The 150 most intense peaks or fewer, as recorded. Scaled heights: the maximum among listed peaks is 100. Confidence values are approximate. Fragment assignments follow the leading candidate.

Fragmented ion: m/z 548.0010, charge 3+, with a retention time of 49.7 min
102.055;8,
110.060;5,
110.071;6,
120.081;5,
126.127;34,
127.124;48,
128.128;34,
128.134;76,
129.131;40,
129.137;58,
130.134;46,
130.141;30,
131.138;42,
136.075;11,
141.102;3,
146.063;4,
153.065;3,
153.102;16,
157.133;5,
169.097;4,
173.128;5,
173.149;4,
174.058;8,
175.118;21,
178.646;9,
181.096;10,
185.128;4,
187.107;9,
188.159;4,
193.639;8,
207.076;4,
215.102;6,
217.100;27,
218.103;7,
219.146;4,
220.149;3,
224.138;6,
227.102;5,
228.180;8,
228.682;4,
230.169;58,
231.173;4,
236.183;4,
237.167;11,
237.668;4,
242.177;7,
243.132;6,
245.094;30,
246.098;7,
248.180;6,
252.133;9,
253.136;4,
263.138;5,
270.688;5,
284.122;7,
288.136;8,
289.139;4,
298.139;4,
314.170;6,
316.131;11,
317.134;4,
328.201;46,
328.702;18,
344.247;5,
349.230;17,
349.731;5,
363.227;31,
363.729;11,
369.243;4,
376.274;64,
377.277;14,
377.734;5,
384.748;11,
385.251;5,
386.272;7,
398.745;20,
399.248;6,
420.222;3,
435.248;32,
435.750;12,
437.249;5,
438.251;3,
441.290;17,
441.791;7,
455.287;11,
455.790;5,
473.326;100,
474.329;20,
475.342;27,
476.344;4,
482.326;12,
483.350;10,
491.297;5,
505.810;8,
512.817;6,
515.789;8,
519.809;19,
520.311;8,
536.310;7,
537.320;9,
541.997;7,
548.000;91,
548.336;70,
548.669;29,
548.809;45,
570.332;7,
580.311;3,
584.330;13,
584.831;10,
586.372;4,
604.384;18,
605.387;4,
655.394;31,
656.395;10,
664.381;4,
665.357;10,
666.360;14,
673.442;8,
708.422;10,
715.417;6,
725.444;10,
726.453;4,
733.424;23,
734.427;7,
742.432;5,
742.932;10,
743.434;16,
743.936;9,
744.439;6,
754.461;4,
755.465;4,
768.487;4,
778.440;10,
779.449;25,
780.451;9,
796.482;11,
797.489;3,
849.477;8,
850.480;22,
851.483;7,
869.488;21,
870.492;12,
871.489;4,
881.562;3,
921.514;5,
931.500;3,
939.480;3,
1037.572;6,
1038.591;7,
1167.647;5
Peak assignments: 376.274 = y1 +K(tmt), 475.342 = y2 +V, 604.384 = y3 +E, 733.424 = y4 +E, 386.272 = b1 +(tmt)-R, 193.639 = b1(2+), 725.444 = b4 +LPE, 363.227 = b4(2+), 796.482 = b5 +A, 398.745 = b5(2+), 455.287 = b6(2+) +I, 519.809 = b7(2+) +E, 1167.647 = b8 +E, 584.330 = b8(2+), 586.372 = y3-H2O, 715.417 = y4-H2O, 482.326 = b2-NH3, 708.422 = b4-NH3, 768.487 = a5, 541.997 = p-H2O(3+), 548.000 = p(3+), 298.139 = PEA internal, 314.170 = EAI internal, 102.055 = imm. E, 230.169 = whole tag, 126.127 = reporter, 127.124 = reporter, 128.128 = reporter, 128.134 = reporter, 129.131 = reporter, 129.137 = reporter, 130.134 = reporter, 130.141 = reporter, 131.138 = reporter, 231.173 = whole tag isotope, 363.729 = b4(2+) isotope, 377.277 = y1 isotope, 399.248 = b5(2+) isotope, 455.790 = b6(2+) isotope, 476.344 = y2 isotope, 520.311 = b7(2+) isotope, 548.336 = p(3+) isotope, 548.669 = p(3+) 2nd isotope, 584.831 = b8(2+) isotope, 605.387 = y3 isotope, 726.453 = b4 isotope, 734.427 = y4 isotope, 797.489 = b5 isotope
Top hit: (tmt)-RLPEAIEEVK(tmt) (0.99)
Modified residues: a TMT 6/10/11-plex tag on the N-terminus and a TMT 6/10/11-plex tag on K10; Molecular formula: C68[13C]8H130N16[15N]2O21; Error: -3.4 ppm; Share of listed intensity explained: 50%; Bonds covered: 7 of 9; Source protein: Glyoxylate reductase/hydroxypyruvate reductase (Grhpr, Q91Z53); Neutral mass: 1640.981 Da; Order not shown by the fragments: L2-E4

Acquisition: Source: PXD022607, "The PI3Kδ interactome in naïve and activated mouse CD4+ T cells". The biological source of the sample is Mus musculus. Sample conditions: material: CD4+ T cell blasts; extract: streptavidin affinity purification; mixed: p110δ-AviTag vs control pull-down, unstimulated vs TCR-stimulated. The proteins were cleaved with trypsin. The measurements used Q Exactive Plus as the mass spectrometer and HCD for fragmentation.